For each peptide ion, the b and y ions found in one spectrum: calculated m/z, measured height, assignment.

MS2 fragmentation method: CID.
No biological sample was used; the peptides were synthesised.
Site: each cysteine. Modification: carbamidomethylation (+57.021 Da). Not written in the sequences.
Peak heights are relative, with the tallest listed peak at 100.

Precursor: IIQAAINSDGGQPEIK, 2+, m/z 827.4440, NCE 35
260.197=6 "y2"
355.234=4 "b3"
389.239=1 "y3"
422.214=1 "y8++"
426.271=4 "b4"
486.292=99 "y4"
497.308=15 "b5"
522.751=1 "y10++"
579.293=1 "y11++"
610.392=22 "b6"
614.351=4 "y5"
650.331=1 "y13++"
671.372=5 "y6"
714.360=21 "y14++"
724.435=10 "b7"
728.394=12 "y7"
770.902=1 "y15++"
811.467=8 "b8"
843.421=14 "y8"
926.494=10 "b9"
930.453=22 "y9"
983.516=3 "b10"
1040.537=6 "b11"
1044.496=54 "y10"
1157.580=30 "y11"
1168.596=100 "b12"
1228.617=14 "y12"
1265.648=1 "b13"
1299.654=12 "y13"
1394.691=6 "b14"
1427.713=2 "y14"
1507.775=12 "b15"

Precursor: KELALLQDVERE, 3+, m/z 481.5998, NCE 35
148.060=3 "y1"
186.118=1 "b3++"
217.106=1 "y3++"
258.145=1 "b2"
266.640=7 "y4++"
278.179=1 "b5++"
304.162=12 "y2"
324.153=12 "y5++"
334.721=36 "b6++"
371.229=8 "b3"
388.183=55 "y6++"
398.750=54 "b7++"
433.204=70 "y3"
442.266=15 "b4"
444.725=25 "y7++"
456.263=26 "b8++"
501.267=4 "y8++"
505.798=32 "b9++"
532.273=28 "y4"
536.785=6 "y9++"
555.350=83 "b5"
570.319=8 "b10++"
593.327=3 "y10++"
647.299=100 "y5"
648.370=80 "b11++"
657.849=1 "y11++"
668.434=53 "b6"
775.358=21 "y6"
796.493=8 "b7"
888.442=1 "y7"
911.520=7 "b8"
1010.588=1 "b9"

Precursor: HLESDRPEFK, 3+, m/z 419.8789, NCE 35
147.113=3 "y1"
190.600=1 "b3++"
234.116=1 "b4++"
251.150=16 "b2"
260.642=1 "y4++"
291.630=1 "b5++"
294.181=39 "y2"
338.692=12 "y5++"
369.680=6 "b6++"
380.193=3 "b3"
396.206=1 "y6++"
423.224=1 "y3"
439.722=6 "y7++"
467.225=1 "b4"
482.728=100 "b8++"
504.243=16 "y8++"
520.277=4 "y4"
556.262=31 "b9++"
560.785=24 "y9++"
582.252=6 "b5"
676.378=1 "y5"
738.353=1 "b6"
791.405=1 "y6"
878.437=1 "y7"
964.448=1 "b8"
1007.479=1 "y8"

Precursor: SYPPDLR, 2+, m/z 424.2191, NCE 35
175.119=1 "y1"
251.103=12 "b2"
288.203=3 "y2"
299.171=100 "y5++"
348.155=1 "b3"
403.230=1 "y3"
445.208=1 "b4"
500.283=2 "y4"
560.235=1 "b5"
597.336=32 "y5"
673.319=1 "b6"

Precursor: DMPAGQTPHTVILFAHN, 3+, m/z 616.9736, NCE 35
247.075=5 "b2"
270.120=1 "y2"
301.158=1 "y5++"
341.157=1 "y3"
344.127=1 "b3"
357.700=1 "y6++"
407.235=1 "y7++"
415.165=1 "b4"
468.206=1 "b9++"
472.186=1 "b5"
488.225=2 "y4"
518.729=1 "b10++"
526.288=1 "y9++"
568.264=1 "b11++"
574.814=2 "y10++"
600.245=7 "b6"
601.309=3 "y5"
624.806=1 "b12++"
625.338=1 "y11++"
681.348=1 "b13++"
689.367=2 "y12++"
701.292=1 "b7"
714.393=2 "y6"
717.878=13 "y13++"
753.397=12 "y14++"
754.882=3 "b14++"
790.401=1 "b15++"
798.345=1 "b8"
801.923=100 "y15++"
813.462=1 "y7"
858.930=4 "b16++"
867.443=1 "y16++"
914.509=1 "y8"
935.404=1 "b9"
1036.452=1 "b10"
1051.568=1 "y9"
1135.520=1 "b11"
1148.621=1 "y10"
1249.669=1 "y11"
1505.786=1 "y14"

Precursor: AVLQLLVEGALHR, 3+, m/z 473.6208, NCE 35
171.113=72 "b2"
175.119=2 "y1"
213.135=1 "y3++"
248.653=1 "y4++"
277.164=4 "y5++"
284.197=17 "b3"
312.178=3 "y2"
341.685=4 "y6++"
412.255=6 "b4"
425.262=3 "y3"
447.761=30 "y8++"
496.299=1 "y4"
525.340=6 "b5"
553.320=6 "y5"
568.333=100 "y10++"
622.872=1 "b12++"
638.424=5 "b6"
674.409=22 "y12++"
682.363=5 "y6"
737.492=1 "b7"
781.432=3 "y7"
866.535=1 "b8"
894.516=1 "y8"
923.556=1 "b9"
994.593=1 "b10"
1007.600=1 "y9"
1107.677=1 "b11"